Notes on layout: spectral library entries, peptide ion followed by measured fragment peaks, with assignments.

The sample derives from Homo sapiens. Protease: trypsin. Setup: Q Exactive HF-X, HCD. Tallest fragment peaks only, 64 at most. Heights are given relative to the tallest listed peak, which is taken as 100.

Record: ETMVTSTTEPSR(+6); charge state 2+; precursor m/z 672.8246
201.124, 5 = VT internal
202.120, 3
203.103, 4 = a2
203.122, 8
213.088, 24 = b2-H2O
213.160, 2
228.099, 5
231.097, 11 = b2
278.193, 11
282.180, 8
300.103, 3
313.189, 4
316.134, 3
317.695, 4
326.118, 7
332.164, 4 = TMV internal
344.128, 27 = b3-H2O
347.207, 2
348.199, 7 = y3-NH3
362.139, 12 = b3
365.225, 21 = y3
415.202, 6
433.216, 2 = TMVT internal
434.195, 3
443.200, 4 = b4-H2O
494.270, 5 = y4
510.304, 5
526.234, 3
543.306, 3
544.245, 5 = b5-H2O
544.813, 13
569.330, 18
574.264, 3
580.326, 3
595.317, 14 = y5
614.342, 5
614.843, 6
615.334, 5
623.351, 30
623.850, 45
632.347, 3
633.370, 4
634.386, 4
696.366, 16 = y6
722.407, 3
747.371, 3
769.403, 2
770.409, 4
770.931, 4
782.389, 3
783.396, 43 = y7
792.473, 6
840.418, 3
848.427, 5
866.428, 5 = y8-H2O
867.416, 3 = y8-NH3
883.437, 5
884.444, 100 = y8
906.521, 8
965.505, 3 = y9-H2O
968.508, 3
983.511, 31 = y9
1019.605, 5
1114.556, 14 = y10
Confidence in the match: 99%

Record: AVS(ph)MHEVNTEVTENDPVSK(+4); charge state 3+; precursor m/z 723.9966
201.124, 10 = VT internal
203.103, 12 = TE-CO internal
213.087, 5 = DP internal
216.098, 5 = NT internal
231.098, 18 = TE internal
238.171, 24 = y2
284.161, 6 = PVS internal
327.131, 5 = NDP internal
416.283, 5 = y4-H2O
425.698, 5 = b8-H3PO4++
433.286, 8
434.292, 71 = y4
444.216, 5
447.234, 7 = y8++
460.169, 7 = TEND internal
467.224, 11
467.717, 8
474.688, 5 = b8++
476.222, 10 = b9-H3PO4++
508.234, 6 = b5-H3PO4
516.206, 12 = b9-H2O++
525.212, 7 = b9++
531.739, 13
532.235, 14
540.747, 9 = b10-H3PO4++
541.241, 5
549.320, 10 = y5
580.727, 9 = b10-H2O++
581.219, 6 = b10-NH3++
609.280, 11
637.278, 9 = b6-H3PO4
656.292, 6
662.361, 5
663.362, 37 = y6
715.355, 6
735.257, 7 = b6
736.353, 16 = b7-H3PO4
750.873, 5
774.398, 5 = y7-H2O
775.380, 5 = y7-NH3
778.257, 4
792.406, 37 = y7
834.327, 13 = b7
835.319, 4
850.392, 15 = b8-H3PO4
875.444, 5 = y8-H2O
892.452, 10
893.453, 100 = y8
933.428, 10
948.363, 14 = b8
951.442, 10 = b9-H3PO4
974.508, 5 = y9-H2O
991.530, 4
992.523, 45 = y9
1031.402, 11 = b9-H2O
1049.417, 7 = b9
1062.470, 11
1080.481, 29 = b10-H3PO4
1121.565, 7 = y10
1160.440, 7 = b10-H2O
1161.461, 4
1178.457, 20 = b10
1179.490, 14
1180.526, 7
Confidence in the match: 99%

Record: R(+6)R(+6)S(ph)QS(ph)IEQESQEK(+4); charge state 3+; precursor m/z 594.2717
261.669, 19 = b4-H3PO4++
266.160, 11
280.181, 9 = y2
284.170, 11
296.182, 7
310.658, 7 = b4++
345.169, 41 = b5-H3PO4++
374.209, 6
387.713, 16
388.208, 6
401.710, 16 = b6-H3PO4++
417.242, 6
466.232, 13 = b7-H3PO4++
484.251, 7
495.272, 10 = y4
496.265, 7
515.221, 7 = b7++
522.950, 9
523.279, 14
524.328, 13
528.621, 12
528.953, 64
530.261, 8 = b8-H3PO4++
534.957, 26
537.335, 6
537.747, 8
545.248, 6
545.348, 9
545.846, 50
546.355, 14
555.276, 7
555.611, 15
555.940, 22
556.594, 11
556.924, 17
560.946, 32
561.280, 37
561.613, 100 = prec-H3PO4+++
562.596, 29
562.928, 63
567.616, 12
579.252, 6 = b8++
602.270, 8
624.317, 8 = y5
628.784, 7
629.295, 10
637.789, 12
638.301, 7 = b10-H3PO4++
653.340, 6
676.344, 9
693.313, 9
702.315, 13
717.860, 13
726.867, 6
728.322, 8
735.354, 6 = y6-NH3
752.375, 13 = y6
757.826, 6
766.842, 11
767.333, 7
863.402, 8 = y7-H2O
881.416, 15 = y7
912.368, 12
994.506, 8 = y8
Confidence in the match: 99%

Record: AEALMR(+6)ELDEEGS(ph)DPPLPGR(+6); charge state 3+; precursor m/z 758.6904
201.088, 23 = b2
209.104, 7
211.144, 11 = PL internal
242.078, 7
256.165, 10
270.186, 9
272.125, 13 = b3
288.197, 17
321.706, 46 = y6++
335.214, 58 = y3
359.235, 13
495.264, 7
545.352, 45 = y5
616.376, 8
642.404, 100 = y6
673.395, 51
691.321, 7
697.333, 8
723.346, 6
723.673, 12
724.869, 6
729.677, 8
733.010, 8
756.019, 20
762.017, 12
769.360, 14
772.702, 9
773.385, 17
801.707, 9
804.437, 22
805.041, 9
805.377, 19
807.405, 10
811.048, 7
816.394, 14
835.447, 10
839.402, 7
872.422, 6
878.411, 8
883.472, 9 = y9-H3PO4
901.451, 13
910.437, 9
918.478, 30
920.497, 14 = b8
921.488, 7
972.494, 12
988.501, 12 = y18-H3PO4++
989.515, 32
1035.526, 25 = b9
1036.503, 18
1036.976, 10
1085.006, 7
1085.532, 8
1102.612, 9
1110.008, 7
1113.557, 11
1119.035, 8
1150.496, 6
1153.541, 7
1164.570, 14 = b10
1293.609, 10 = b11
1316.605, 6
1334.605, 14
1534.686, 25 = b14-H3PO4
Confidence in the match: 99%